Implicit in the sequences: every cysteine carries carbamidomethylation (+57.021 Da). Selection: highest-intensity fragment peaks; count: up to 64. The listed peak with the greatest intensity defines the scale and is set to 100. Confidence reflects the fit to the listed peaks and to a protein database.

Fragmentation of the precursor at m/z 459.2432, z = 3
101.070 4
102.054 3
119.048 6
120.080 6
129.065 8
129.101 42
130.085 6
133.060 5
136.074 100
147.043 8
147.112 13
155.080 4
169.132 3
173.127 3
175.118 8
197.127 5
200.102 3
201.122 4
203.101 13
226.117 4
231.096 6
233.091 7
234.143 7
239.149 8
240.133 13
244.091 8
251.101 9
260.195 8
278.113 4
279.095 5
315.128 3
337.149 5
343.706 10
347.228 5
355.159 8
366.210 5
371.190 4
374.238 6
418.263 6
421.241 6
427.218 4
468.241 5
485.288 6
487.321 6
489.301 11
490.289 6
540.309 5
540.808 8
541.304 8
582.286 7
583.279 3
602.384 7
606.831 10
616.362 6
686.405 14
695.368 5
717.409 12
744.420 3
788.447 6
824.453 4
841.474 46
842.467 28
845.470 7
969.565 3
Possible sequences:
- YDQKPQELNIK, very strong, 99%
Modified residues: none | Molecular formula: C61H98N16O20 | Intensity explained: 58% | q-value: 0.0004 | Species: Methanococcus maripaludis
Ions assigned: imm. Y at 136.074, y7 at 841.474, y1-H2O at 129.101, y1 at 147.112, y10 2+ at 606.831, a2 at 251.101, int DQ at 244.091, y2 at 260.195, int PQE at 355.159, y9-NH3 2+ at 540.808, int PQELN at 582.286, y3 at 374.238, y1-NH3 at 130.085, y8 2+ at 485.288, y7 2+ at 421.241, y4 at 487.321, y5 at 616.362, y9-H2O 2+ at 540.309, int PQELNI at 695.368, int PQE-H2O at 337.149, b2 at 279.095, int PQEL at 468.241, int PQ at 226.117, imm. Q at 101.070, int QEL at 371.190, y7-NH3 at 824.453, y6 at 744.420, imm. E at 102.054, y8 at 969.565

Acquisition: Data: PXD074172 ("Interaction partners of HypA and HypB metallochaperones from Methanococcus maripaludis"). Sampled organism(s): Methanococcus maripaludis. The proteins underwent trypsin digestion. The instrument in this experiment was Orbitrap Fusion Lumos.